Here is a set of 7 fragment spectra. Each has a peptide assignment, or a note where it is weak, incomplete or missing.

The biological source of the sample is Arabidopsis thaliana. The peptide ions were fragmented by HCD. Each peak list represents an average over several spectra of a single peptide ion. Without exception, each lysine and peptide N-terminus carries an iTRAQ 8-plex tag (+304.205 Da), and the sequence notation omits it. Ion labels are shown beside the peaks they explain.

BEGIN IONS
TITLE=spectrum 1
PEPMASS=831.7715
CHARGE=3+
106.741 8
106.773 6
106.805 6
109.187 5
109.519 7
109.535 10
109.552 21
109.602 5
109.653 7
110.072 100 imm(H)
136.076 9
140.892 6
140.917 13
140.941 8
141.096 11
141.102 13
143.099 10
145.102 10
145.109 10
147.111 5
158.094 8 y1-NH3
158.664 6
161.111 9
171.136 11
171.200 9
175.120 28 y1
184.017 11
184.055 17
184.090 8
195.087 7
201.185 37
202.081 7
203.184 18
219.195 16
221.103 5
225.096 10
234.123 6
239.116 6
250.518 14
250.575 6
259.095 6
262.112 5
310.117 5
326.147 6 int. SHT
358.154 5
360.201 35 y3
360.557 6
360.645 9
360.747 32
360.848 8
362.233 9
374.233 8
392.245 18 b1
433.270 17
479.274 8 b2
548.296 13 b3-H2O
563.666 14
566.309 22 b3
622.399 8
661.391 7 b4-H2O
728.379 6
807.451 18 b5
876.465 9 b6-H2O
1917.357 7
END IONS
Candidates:
1. SSSLQSHTSNFLNVLVDANR 90%
Intensity explained: 34%
Order not shown by the fragments: L4-Q5, S6-D17, A18-N19

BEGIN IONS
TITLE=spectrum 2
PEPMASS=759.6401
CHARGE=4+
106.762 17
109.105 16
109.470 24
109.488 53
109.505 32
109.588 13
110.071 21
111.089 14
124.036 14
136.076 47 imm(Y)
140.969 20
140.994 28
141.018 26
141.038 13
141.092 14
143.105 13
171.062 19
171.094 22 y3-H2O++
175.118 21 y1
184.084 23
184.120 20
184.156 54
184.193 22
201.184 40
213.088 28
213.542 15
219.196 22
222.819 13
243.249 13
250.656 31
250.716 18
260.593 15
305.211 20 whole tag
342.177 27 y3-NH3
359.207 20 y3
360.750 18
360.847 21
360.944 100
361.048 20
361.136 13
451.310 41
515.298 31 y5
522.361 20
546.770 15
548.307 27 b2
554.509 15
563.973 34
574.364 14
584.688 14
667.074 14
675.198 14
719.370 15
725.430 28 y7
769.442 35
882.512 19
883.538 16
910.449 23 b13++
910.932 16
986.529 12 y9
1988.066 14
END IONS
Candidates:
1. QDMPYLQDGRPVDMVFNPLGVPSR 90%
Intensity explained: 20%
Order not shown by the fragments: Q1-D2, M3-D13, M14-V15, F16-N17, P18-L19, G20-V21, P22-S23

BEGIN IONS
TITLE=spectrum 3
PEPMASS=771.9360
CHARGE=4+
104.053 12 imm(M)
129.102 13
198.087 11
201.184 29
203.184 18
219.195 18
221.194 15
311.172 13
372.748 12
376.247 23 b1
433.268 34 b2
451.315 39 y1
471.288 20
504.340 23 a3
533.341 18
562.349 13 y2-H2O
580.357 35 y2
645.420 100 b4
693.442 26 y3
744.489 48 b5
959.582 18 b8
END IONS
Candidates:
1. AGVLVGTGMGGLTVFSEGVQNLIEK 90%
Intensity explained: 69%
Order not shown by the fragments: V3-L4, G6-G8, M9-L22

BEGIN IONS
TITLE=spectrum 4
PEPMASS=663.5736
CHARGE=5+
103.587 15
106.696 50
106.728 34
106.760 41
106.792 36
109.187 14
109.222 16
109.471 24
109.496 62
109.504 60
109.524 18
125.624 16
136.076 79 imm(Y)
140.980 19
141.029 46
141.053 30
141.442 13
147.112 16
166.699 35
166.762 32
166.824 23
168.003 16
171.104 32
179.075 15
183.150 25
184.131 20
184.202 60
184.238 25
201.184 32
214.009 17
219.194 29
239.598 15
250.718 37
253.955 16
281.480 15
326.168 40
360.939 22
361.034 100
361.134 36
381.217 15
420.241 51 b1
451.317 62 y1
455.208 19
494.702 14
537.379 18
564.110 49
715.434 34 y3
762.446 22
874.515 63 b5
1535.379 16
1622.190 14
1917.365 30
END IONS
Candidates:
1. DIEVLYLVEPIDEVAIQNLQTYK 60%

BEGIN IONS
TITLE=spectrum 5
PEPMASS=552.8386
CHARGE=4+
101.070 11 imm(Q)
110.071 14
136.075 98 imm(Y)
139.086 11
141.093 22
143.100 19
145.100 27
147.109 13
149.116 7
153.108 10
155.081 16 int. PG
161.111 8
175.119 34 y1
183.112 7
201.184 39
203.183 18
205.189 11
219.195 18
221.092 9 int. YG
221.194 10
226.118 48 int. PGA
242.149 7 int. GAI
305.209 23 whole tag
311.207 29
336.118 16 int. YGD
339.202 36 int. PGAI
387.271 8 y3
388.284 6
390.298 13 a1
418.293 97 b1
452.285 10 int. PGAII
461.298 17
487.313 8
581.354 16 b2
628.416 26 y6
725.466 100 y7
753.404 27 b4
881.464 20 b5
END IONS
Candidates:
1. IYGDQVAKPGAIIVR 99%
Intensity explained: 67%
Order not shown by the fragments: G3-D4, V6-K8, G10-I12, I13-V14

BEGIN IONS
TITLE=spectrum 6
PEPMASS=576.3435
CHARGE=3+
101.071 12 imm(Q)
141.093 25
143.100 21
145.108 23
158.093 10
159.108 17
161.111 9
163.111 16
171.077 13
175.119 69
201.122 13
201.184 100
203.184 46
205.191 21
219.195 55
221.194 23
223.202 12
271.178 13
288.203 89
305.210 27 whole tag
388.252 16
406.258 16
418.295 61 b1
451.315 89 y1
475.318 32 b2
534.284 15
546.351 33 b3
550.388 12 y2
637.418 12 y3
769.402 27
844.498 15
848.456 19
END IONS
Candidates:
1. IGATSDLQSVK 99%
Intensity explained: 29%
Order not shown by the fragments: T4-Q8

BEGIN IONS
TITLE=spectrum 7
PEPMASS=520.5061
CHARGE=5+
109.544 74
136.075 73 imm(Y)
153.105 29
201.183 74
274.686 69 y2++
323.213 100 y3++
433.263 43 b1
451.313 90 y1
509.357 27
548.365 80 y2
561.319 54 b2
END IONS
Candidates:
1. QQLYQPFRPPPSPIPPK 90%
Intensity explained: 71%
Order not shown by the fragments: L3-I14